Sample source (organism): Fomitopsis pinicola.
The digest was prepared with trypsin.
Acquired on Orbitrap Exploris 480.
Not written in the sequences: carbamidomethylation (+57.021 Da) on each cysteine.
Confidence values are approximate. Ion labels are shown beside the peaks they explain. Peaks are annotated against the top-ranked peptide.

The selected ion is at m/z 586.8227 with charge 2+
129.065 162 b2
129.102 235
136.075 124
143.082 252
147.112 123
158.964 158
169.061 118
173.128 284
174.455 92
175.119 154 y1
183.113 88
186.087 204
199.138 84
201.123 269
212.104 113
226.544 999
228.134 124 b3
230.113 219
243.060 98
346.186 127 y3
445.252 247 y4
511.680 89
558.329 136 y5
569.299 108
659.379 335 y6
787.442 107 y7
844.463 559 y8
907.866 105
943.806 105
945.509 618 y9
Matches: {"GAVTGQTLVNGR": "confident, 99%"}
Mods: none | Theoretical neutral mass: 1171.6309 Da | Cleavages seen: 9 of 11 | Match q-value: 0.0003 | Stretches of unproven order: G1-A2, N10-G11